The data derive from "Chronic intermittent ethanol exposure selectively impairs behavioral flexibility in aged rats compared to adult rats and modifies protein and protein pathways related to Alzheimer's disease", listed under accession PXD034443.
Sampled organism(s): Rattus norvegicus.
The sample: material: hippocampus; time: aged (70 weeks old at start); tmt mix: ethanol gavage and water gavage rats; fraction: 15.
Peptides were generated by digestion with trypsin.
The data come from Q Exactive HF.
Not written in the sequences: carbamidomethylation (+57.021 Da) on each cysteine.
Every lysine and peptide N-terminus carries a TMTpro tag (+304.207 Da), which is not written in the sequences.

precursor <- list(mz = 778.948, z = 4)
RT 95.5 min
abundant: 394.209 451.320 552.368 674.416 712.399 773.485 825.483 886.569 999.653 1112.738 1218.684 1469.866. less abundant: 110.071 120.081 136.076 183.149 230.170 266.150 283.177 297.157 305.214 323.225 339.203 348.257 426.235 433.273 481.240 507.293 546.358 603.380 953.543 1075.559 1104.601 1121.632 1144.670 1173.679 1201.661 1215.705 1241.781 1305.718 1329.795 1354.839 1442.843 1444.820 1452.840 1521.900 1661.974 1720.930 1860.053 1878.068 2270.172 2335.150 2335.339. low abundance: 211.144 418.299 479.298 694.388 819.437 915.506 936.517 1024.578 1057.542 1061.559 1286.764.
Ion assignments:
- 451.320: y1+
- 552.368: y2+
- 712.399: y3+
- 825.483: y4+
- 953.543: y5+
- 1024.578: y6+
- 1121.632: y7+
- 1218.684: y8+
- 1305.718: y9+
- 433.273: b1+
- 546.358: b2+
- 674.416: b3+
- 773.485: b4+
- 886.569: b5+
- 999.653: b6+
- 1112.738: b7+
- 1241.781: b8+
- 1469.866: b10+
- 694.388: y3-H2O+
- 1104.601: y7-NH3+
- 1201.661: y8-NH3+
- 1452.840: b10-NH3+
- 1878.068: b14-NH3+
- 183.149: int(PL-CO)
- 211.144: int(PL)
- 266.150: int(PPA)
- 297.157: int(PAQ)
- 339.203: int(PLQ)
- 394.209: int(PPAQ)
- 426.235: int(PLQS)
- 507.293: int(PPAQI)
- 305.214: whole tag
Proposed peptide: QLQVLLLENNPLQSPPAQICTK, probability 99%
Modified residues: only the fixed ones; Theoretical neutral mass: 3111.7611 Da; Share of listed intensity explained: 80%; Protein's organism: Rattus norvegicus; Precursor neutral mass: 3111.763 Da